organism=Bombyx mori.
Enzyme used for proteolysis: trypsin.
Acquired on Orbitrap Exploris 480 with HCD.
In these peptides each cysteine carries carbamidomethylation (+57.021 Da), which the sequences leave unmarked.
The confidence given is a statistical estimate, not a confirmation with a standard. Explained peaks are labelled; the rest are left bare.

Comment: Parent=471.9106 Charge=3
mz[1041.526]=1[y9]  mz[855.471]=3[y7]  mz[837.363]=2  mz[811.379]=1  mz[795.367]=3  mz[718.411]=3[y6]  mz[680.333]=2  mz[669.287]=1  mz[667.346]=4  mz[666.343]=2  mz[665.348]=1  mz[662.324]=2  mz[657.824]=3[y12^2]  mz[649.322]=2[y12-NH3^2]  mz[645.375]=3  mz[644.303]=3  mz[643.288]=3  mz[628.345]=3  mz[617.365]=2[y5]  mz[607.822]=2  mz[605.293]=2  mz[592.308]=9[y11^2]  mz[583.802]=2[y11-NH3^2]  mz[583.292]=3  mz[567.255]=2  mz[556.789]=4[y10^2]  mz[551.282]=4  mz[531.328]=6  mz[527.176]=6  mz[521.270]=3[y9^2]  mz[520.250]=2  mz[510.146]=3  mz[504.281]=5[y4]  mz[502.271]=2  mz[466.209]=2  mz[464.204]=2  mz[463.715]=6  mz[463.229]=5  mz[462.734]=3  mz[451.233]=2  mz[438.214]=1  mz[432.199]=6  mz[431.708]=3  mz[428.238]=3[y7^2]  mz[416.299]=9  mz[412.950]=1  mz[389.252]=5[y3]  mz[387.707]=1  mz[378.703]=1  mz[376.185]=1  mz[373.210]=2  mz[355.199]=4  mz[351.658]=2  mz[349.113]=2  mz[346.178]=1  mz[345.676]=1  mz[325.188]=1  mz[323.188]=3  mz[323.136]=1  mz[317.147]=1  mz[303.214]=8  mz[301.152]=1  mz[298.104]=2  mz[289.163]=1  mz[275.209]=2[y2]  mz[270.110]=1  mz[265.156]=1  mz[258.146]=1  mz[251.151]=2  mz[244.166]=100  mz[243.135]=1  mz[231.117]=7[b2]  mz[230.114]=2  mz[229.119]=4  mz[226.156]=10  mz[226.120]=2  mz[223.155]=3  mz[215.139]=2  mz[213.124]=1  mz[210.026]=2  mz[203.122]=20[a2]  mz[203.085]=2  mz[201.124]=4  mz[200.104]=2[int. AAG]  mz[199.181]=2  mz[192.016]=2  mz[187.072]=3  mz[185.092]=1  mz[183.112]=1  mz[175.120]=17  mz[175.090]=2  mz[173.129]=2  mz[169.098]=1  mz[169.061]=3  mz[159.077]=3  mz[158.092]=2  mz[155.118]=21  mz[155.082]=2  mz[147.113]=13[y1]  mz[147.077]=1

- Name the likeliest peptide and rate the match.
    VMAAGEHTIN(deam)NKK, 0.90
  VMAAGEHTINN(deam)KK, 0.10

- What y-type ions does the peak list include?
  y1, y2, y3, y4, y5, y6, y7, y9, y10, y11 and y12.